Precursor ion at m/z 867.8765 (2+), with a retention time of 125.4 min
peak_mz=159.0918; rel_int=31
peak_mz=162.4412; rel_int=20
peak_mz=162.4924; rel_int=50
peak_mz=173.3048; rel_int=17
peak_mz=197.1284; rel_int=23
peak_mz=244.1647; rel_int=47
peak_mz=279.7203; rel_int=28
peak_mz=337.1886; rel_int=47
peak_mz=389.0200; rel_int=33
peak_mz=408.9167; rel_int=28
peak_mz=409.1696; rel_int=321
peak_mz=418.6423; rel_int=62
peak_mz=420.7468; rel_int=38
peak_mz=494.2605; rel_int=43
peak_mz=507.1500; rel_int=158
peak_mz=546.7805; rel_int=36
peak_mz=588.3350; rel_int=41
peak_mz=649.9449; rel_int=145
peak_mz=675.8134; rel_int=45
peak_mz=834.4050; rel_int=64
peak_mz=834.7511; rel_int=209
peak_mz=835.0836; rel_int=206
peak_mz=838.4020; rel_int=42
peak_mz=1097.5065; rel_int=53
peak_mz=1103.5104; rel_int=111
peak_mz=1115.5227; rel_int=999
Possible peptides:
- (-17.03)-QLS(+79.97)DIPEEGDTAATPK [90%]
Modifications: cyclisation to pyroglutamate on the N-terminus and phosphorylation on S3
Formula: C70H112N17O32P
Calculated mass: 1733.7397 Da
Bond coverage: 4 of 15
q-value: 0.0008
Stretches of unproven order: Q1-D4, P6-D10, T11-T14, P15-K16
Explained peaks: a2 = 197.1284; y2 = 244.1647; b4-98 = 409.1696; b4 = 507.1500; y6 = 588.3350; y11-18 = 1097.5065; y11 = 1115.5227

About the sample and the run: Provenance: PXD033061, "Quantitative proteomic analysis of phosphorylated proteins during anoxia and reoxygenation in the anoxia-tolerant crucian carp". Material from Carassius carassius was analysed. The sample: material: brain; extract: phosphopeptides (TiO2 enrichment). Enzymatic digestion was performed using trypsin. MS instrument: Q Exactive.